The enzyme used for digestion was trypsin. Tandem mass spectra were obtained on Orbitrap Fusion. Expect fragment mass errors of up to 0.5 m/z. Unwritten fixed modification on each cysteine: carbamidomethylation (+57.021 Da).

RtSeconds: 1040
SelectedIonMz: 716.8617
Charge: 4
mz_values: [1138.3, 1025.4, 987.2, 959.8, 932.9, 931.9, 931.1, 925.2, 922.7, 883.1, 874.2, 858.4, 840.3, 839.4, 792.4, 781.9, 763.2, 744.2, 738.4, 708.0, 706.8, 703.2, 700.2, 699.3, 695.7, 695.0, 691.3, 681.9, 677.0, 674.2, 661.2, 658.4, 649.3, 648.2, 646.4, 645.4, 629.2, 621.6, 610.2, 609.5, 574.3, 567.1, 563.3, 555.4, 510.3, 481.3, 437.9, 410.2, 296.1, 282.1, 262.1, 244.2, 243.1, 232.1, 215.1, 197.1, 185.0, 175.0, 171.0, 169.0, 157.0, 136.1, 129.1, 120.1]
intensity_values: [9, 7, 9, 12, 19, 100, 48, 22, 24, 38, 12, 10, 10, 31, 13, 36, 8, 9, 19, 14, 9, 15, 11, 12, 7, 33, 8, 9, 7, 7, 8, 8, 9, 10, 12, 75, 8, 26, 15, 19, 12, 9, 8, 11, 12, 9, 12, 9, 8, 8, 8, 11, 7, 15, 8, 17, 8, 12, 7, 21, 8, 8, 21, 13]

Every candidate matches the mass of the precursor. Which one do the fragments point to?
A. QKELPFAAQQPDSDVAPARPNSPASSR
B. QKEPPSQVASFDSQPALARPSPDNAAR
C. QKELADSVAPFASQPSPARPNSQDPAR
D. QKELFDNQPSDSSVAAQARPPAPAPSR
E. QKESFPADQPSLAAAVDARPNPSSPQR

Choose D, QKELFDNQPSDSSVAAQARPPAPAPSR.

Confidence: secure
Peak assignments: 120.1 [Imm-F] | 129.1 [b2^2] | 157.0 [y1-H2O] | 175.0 [y1] | 262.1 [y2] | 510.3 [y10^2 or y5-NH3] | 574.3 [y11^2] | 621.6 [y19^3] | 629.2 [b5-NH3] | 645.4 [y13^2] | 695.0 [y14^2] | 738.4 [y15^2] | 744.2 [b6-NH3] | 781.9 [y16^2] | 792.4 [y8] | 839.4 [y17^2] | 883.1 [y18^2] | 931.9 [y19^2]